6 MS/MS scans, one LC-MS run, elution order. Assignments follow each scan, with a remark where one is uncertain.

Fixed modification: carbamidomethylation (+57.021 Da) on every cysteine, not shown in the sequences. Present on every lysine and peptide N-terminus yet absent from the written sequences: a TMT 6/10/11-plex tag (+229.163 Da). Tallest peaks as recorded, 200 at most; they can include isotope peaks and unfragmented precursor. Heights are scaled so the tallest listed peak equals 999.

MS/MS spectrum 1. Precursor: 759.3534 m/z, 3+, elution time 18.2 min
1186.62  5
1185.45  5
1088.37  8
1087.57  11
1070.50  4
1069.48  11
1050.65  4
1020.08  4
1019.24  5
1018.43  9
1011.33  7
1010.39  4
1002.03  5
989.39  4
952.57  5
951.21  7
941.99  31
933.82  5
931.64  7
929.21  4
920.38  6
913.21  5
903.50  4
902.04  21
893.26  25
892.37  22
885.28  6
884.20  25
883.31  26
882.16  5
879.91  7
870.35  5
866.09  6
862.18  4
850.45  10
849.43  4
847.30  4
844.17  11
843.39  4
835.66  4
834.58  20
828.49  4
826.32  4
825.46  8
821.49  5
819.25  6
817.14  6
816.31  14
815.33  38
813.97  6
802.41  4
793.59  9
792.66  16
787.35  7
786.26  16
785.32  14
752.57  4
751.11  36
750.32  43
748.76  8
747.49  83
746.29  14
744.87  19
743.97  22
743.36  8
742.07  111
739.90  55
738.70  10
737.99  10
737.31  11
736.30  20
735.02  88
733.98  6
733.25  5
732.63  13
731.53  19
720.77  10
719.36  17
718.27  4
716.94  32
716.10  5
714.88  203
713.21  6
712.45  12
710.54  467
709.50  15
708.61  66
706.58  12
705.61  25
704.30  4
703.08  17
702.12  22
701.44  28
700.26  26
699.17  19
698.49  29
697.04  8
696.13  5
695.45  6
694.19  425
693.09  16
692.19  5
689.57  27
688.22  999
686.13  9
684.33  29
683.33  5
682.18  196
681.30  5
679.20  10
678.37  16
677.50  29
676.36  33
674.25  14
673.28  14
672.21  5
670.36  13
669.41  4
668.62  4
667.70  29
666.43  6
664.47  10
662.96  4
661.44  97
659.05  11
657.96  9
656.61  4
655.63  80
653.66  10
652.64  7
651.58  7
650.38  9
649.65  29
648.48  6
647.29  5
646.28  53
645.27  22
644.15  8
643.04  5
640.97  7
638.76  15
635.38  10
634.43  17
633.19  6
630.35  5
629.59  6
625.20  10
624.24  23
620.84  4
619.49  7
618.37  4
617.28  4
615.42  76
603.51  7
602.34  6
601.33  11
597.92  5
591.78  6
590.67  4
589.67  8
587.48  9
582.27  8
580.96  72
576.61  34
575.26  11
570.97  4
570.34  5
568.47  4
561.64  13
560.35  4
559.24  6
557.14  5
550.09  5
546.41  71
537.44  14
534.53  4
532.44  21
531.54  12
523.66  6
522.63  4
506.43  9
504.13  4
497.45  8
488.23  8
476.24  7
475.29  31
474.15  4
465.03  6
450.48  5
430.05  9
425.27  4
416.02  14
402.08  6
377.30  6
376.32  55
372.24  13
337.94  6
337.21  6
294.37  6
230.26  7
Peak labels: 376.32 [y1] | 475.29 [y2] | 576.61 [y3] | 546.41 [b5 2+] | 716.94 [b8 2+] | 580.96 [b6-H3PO4 2+] | 624.24 [b7-H3PO4 2+] | 667.70 [b8-H3PO4 2+] | 902.04 [b12-H3PO4 2+] | 377.30 [y1 M+1] | 476.24 [y2 M+1]
Rank 1: KSS[Phospho]SYS[Phospho]SSS[Phospho]TTVK
ID confidence: very low, 25%
Alternative assignments: KS[Phospho]SSYS[Phospho]SSS[Phospho]TTVK (very low, 15%); KSSS[Phospho]YS[Phospho]SSS[Phospho]TTVK (very low, 10%); KSS[Phospho]S[Phospho]YSSSS[Phospho]TTVK (very low, 5%)

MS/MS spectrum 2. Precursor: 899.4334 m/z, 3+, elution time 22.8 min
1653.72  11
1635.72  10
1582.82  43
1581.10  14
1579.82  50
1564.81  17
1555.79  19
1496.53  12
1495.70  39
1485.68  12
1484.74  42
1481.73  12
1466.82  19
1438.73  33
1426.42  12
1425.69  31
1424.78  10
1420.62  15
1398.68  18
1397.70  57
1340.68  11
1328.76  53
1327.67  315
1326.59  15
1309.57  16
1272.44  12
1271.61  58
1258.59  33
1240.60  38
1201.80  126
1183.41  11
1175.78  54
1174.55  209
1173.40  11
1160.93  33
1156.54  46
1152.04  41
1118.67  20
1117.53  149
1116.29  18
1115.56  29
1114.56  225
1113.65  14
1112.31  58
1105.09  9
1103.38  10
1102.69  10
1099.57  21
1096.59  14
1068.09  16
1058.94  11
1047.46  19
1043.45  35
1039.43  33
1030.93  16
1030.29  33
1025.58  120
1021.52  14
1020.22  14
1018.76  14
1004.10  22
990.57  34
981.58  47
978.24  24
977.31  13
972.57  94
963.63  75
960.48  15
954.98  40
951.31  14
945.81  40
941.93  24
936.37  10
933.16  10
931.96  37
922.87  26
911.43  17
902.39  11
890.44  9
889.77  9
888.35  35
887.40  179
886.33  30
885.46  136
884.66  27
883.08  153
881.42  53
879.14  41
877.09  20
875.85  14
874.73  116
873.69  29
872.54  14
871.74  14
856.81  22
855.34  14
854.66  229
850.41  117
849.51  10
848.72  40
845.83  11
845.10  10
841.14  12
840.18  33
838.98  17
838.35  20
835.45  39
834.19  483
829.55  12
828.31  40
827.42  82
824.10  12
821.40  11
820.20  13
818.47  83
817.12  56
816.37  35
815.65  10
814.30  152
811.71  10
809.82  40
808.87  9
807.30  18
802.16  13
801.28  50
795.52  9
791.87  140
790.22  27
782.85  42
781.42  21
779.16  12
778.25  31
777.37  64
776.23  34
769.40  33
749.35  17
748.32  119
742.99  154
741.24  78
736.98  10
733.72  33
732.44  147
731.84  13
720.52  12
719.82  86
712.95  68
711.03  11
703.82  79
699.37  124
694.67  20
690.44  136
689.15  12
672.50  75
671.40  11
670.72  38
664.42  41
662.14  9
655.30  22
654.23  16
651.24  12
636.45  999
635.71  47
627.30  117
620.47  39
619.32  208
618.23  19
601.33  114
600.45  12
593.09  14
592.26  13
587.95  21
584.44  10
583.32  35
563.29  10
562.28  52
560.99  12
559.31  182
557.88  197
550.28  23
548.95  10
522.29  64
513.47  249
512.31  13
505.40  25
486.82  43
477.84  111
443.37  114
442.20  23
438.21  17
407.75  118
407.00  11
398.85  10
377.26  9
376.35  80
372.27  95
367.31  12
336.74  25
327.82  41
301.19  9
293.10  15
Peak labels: 376.35 [y1] | 505.40 [y2] | 562.28 [y3] | 619.32 [y4] | 690.44 [y5] | 777.37 [y6] | 834.19 [y7] | 1117.53 [y10] | 559.31 [y10 2+] | 1174.55 [y11] | 1271.61 [y12] | 636.45 [y12 2+] | 1438.73 [y13] | 719.82 [y13 2+] | 1495.70 [y14] | 748.32 [y14 2+] | 791.87 [y15 2+] | 827.42 [y16 2+] | 941.93 [y19 2+] | 372.27 [b2] | 407.75 [b8 2+] | 885.46 [b9] | 972.57 [b10] | 1114.56 [b12] | 557.88 [b12 2+] | 1258.59 [b14] | 1425.69 [b15] | 1579.82 [b17] | 931.96 [b20 2+] | 1160.93 [b26 2+] | 816.37 [y7-H2O] | 1099.57 [y10-H2O] | 1156.54 [y11-H2O] | 699.37 [y14-H3PO4 2+] | 1484.74 [y15-H3PO4] | 742.99 [y15-H3PO4 2+] | 583.32 [b5-H2O] | 1025.58 [b11-H2O] | 1240.60 [b14-H2O] | 1327.67 [b15-H3PO4] | 664.42 [b15-H3PO4 2+] | 712.95 [b16-H3PO4 2+] | 883.08 [b20-H3PO4 2+] | 954.98 [b22-H3PO4 2+] | 990.57 [b23-H3PO4 2+] | 443.37 [b3 or b9 2+] | 601.33 [b5 or b13 2+] | 814.30 [b8 or y17-H3PO4 2+] | 818.47 [b19-H3PO4 2+ or y16-H2O 2+] | 377.26 [y1 M+1] | 563.29 [y3 M+1] | 584.44 [b5-H2O M+1] | 620.47 [y4 M+1] | 886.33 [b9 M+1] | 1115.56 [b12 M+1] | 1118.67 [y10 M+1] | 1272.44 [y12 M+1] | 1328.76 [b15-H3PO4 M+1] | 1485.68 [y15-H3PO4 M+1] | 1496.53 [y14 M+1]
Rank 1: AAAASAAAASAASGS[Phospho]PGPGEGSAGGEK
ID confidence: very high, 99%
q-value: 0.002

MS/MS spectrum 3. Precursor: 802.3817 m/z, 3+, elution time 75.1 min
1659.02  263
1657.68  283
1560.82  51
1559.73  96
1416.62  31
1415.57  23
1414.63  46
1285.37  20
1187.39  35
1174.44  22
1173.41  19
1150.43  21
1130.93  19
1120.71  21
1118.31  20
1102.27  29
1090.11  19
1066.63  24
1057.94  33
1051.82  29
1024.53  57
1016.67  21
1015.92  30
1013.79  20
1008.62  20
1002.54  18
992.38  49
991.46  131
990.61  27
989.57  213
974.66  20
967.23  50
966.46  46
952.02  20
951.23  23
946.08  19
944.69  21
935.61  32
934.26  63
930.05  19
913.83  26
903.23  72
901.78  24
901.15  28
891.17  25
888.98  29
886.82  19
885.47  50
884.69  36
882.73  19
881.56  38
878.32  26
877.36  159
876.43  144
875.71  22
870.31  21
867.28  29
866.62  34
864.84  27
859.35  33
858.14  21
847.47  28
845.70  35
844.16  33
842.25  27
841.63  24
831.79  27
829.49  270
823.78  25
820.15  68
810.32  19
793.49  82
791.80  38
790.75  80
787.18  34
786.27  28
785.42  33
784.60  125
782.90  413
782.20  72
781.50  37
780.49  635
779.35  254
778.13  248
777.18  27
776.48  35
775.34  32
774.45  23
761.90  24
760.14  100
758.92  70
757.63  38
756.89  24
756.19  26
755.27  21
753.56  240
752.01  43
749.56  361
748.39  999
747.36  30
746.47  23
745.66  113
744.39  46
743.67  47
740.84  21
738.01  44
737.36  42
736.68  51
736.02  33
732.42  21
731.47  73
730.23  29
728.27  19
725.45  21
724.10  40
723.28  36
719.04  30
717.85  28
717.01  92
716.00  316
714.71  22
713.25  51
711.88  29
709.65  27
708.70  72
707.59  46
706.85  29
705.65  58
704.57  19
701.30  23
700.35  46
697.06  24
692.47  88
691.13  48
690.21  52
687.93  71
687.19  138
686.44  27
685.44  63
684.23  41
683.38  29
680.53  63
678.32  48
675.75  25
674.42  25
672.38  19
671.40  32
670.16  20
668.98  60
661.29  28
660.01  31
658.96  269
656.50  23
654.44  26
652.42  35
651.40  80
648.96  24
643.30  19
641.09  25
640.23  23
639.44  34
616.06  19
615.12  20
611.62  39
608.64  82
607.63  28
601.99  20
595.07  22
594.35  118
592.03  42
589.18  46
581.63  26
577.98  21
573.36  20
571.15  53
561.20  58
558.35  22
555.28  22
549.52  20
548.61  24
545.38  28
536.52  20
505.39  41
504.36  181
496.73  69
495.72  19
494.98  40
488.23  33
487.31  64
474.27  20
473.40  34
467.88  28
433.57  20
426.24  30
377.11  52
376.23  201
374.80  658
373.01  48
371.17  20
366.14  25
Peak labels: 376.23 [y1] | 504.36 [y2] | 651.40 [y3] | 748.39 [y4] | 374.80 [y4 2+] | 877.36 [y5] | 991.46 [y7] | 1416.62 [y10] | 589.18 [b3] | 690.21 [b4] | 876.43 [b6] | 989.57 [b7] | 1414.63 [b10] | 1657.68 [b13] | 829.49 [b13 2+] | 594.35 [b9-H3PO4 2+] | 658.96 [b10-H3PO4 2+] | 687.19 [b11-H3PO4 2+] | 716.00 [b12-H3PO4 2+] | 1559.73 [b13-H3PO4] | 780.49 [b13-H3PO4 2+] | 377.11 [y1 M+1] | 505.39 [y2 M+1] | 652.42 [y3 M+1] | 749.56 [y4 M+1] | 878.32 [y5 M+1] | 990.61 [b7 M+1] | 992.38 [y7 M+1] | 1415.57 [b10 M+1] | 1560.82 [b13-H3PO4 M+1]
Rank 1: PM[Oxidation]DTSVLS[Phospho]EEGGEPFQK
ID confidence: very high, 98%
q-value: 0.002

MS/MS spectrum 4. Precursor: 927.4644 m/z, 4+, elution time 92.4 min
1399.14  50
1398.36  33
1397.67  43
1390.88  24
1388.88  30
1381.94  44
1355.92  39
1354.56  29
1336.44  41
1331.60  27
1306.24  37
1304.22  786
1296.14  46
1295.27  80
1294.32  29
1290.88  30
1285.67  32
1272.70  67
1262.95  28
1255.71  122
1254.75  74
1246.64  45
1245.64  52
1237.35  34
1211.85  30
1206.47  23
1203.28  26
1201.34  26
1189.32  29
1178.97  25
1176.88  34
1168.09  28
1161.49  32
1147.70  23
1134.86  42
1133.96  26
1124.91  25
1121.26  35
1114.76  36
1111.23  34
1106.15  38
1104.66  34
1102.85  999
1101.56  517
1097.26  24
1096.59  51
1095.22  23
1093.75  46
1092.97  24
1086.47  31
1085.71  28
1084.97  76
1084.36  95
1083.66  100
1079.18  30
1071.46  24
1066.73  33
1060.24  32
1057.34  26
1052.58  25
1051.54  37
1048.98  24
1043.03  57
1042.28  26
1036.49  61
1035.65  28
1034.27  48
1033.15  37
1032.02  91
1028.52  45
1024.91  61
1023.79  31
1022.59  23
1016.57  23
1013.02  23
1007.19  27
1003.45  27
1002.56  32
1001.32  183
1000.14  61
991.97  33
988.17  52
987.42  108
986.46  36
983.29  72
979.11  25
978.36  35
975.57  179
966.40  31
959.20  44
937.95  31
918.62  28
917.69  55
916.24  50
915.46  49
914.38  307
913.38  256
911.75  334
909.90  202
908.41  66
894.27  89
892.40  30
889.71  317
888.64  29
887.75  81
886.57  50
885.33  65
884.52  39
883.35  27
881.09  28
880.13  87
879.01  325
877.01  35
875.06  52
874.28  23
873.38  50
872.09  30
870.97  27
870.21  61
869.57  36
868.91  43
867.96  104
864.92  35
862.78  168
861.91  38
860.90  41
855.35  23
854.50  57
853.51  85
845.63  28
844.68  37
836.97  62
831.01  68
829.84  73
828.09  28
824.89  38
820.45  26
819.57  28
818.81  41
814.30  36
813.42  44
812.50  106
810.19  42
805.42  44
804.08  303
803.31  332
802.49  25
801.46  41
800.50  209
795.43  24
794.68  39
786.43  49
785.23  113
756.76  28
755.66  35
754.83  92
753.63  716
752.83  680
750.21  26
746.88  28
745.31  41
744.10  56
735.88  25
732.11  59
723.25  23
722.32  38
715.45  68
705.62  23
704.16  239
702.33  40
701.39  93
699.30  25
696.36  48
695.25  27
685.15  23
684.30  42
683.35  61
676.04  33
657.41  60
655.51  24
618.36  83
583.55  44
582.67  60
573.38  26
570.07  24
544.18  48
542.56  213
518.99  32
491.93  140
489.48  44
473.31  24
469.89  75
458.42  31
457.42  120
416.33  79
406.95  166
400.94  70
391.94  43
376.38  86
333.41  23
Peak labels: 376.38 [y1] | 618.36 [y3] | 715.45 [y4] | 812.50 [y5] | 406.95 [y5 2+] | 1036.49 [y7] | 752.83 [y12 2+] | 803.31 [y13 2+] | 867.96 [y14 2+] | 911.75 [y15 2+] | 975.57 [y16 2+] | 1032.02 [y17 2+] | 701.39 [b5] | 800.50 [b6] | 913.38 [b7] | 457.42 [b7 2+] | 1101.56 [b9] | 1285.67 [b11] | 987.42 [b17 2+] | 1083.66 [b9-H2O] | 704.16 [y12-H3PO4 2+ or y11 2+] | 702.33 [b5 M+1] | 801.46 [b6 M+1] | 813.42 [y5 M+1]
Rank 1: SVPTSVISTPSTEEIQSETPGDAQGS[Phospho]PPELK
ID confidence: very high, 98%
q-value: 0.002

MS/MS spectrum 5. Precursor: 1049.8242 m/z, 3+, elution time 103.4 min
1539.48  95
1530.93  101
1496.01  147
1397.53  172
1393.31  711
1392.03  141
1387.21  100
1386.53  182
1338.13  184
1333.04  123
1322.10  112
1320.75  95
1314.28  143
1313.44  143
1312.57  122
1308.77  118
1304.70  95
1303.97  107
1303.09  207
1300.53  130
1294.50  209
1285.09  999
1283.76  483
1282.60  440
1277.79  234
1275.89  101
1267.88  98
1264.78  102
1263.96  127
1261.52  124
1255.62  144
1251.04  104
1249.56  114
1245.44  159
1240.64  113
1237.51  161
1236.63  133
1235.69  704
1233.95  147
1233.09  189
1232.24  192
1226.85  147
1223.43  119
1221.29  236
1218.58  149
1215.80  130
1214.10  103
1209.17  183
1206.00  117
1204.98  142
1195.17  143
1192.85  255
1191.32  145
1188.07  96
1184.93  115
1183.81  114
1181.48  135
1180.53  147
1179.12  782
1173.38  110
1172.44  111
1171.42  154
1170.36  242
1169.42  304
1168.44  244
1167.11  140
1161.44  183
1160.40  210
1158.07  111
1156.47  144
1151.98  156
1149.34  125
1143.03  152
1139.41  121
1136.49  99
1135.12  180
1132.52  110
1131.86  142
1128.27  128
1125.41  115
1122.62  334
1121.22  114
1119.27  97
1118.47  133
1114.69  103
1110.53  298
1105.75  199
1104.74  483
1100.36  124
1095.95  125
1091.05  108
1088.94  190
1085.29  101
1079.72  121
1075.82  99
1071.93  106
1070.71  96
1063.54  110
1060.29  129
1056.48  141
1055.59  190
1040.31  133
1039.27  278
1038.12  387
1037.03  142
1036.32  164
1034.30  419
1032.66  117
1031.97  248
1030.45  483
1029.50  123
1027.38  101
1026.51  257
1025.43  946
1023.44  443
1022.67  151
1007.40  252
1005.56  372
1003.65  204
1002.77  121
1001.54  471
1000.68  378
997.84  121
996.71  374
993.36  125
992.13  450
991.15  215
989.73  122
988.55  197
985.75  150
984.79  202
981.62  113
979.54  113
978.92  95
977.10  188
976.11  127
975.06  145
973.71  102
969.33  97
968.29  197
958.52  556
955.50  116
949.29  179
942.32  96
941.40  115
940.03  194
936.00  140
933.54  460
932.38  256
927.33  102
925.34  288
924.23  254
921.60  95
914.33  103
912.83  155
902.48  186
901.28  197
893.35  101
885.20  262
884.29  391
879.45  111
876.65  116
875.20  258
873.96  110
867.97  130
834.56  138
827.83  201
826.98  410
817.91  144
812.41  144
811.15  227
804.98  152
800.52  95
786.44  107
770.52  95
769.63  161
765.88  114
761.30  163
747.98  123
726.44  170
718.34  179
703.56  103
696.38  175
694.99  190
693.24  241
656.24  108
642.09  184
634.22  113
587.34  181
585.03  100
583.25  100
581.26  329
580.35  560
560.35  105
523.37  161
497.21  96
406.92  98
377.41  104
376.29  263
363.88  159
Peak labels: 376.29 [y1] | 523.37 [y2] | 580.35 [y3] | 1030.45 [y7] | 884.29 [y14 2+] | 1169.42 [y19 2+] | 583.25 [b3] | 696.38 [b4] | 958.52 [b15 2+] | 1122.62 [b19-H3PO4 2+] | 1179.12 [b20-H3PO4 2+] | 1235.69 [b21-H3PO4 2+]
Rank 1: SHELDIDEN[Deamidated]PASDFDDSGS[Phospho]LLGFK
ID confidence: low, 40%
Alternative assignments: SHELDIDENPASDFDDSGS[Phospho]LLGFK isolated at M+1 (very low, 35%); SHELDIDENPASDFDDS[Phospho]GSLLGFK isolated at M+1 (very low, 10%)

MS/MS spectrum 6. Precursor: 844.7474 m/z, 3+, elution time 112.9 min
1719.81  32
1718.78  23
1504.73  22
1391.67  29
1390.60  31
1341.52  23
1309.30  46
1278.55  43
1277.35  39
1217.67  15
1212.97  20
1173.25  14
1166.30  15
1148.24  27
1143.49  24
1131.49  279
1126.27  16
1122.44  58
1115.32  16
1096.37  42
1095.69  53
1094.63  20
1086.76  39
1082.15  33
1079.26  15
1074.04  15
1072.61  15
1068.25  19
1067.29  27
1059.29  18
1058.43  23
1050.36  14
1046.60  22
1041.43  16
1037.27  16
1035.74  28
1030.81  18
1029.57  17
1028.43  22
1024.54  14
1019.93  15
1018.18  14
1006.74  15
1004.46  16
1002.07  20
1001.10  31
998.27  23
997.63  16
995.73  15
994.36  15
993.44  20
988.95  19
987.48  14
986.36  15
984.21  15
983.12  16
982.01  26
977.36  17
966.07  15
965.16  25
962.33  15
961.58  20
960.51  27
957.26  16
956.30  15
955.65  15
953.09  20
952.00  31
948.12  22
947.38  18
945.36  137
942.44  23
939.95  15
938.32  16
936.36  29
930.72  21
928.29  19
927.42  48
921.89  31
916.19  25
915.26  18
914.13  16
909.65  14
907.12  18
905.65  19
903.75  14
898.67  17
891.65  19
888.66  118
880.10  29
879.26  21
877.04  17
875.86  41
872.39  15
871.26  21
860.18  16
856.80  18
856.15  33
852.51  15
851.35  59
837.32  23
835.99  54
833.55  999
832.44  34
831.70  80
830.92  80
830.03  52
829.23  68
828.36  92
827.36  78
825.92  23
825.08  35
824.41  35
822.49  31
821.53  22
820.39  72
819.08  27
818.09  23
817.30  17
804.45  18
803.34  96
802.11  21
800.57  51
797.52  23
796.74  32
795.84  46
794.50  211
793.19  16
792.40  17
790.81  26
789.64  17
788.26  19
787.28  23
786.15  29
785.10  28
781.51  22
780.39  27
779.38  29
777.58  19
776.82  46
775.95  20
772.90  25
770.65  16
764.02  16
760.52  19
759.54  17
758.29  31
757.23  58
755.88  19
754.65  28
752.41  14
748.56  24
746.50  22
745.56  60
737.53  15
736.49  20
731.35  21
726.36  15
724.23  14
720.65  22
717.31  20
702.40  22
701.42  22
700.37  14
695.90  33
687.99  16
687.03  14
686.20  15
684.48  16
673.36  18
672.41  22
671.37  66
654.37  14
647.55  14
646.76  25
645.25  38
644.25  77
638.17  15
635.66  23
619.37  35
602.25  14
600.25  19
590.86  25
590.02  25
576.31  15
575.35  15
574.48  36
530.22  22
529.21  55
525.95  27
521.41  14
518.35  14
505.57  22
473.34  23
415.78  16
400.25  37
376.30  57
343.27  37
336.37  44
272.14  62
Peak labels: 272.14 [y2] | 343.27 [y3] | 400.25 [y4] | 529.21 [y5] | 644.25 [y6] | 927.42 [y9] | 1028.43 [y10] | 830.92 [y15 2+] | 1390.60 [b9] | 1504.73 [b10] | 803.34 [b11 2+] | 1718.78 [b12] | 888.66 [b13 2+] | 945.36 [b14 2+] | 794.50 [b11-H2O 2+] | 1131.49 [b7-NH3 or b18 2+] | 645.25 [y6 M+1] | 928.29 [y9 M+1] | 1029.57 [y10 M+1] | 1391.67 [b9 M+1]
Rank 1: TLNFS[Phospho]FEELNTLGLDEGAPR
ID confidence: moderate, 75%
Alternative assignments: T[Phospho]LNFSFEELNTLGLDEGAPR (very low, 25%)

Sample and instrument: Derived from Homo sapiens. Sample details: strain: HEK293T; material: cells; extract: phosphopeptide enrichment (Fe-NTA); fraction: 5. Proteolysis: trypsin. The instrument in this experiment was Orbitrap Fusion Lumos; ions were fragmented by CID. Low-resolution MS/MS; allow 0.5 m/z on fragment masses.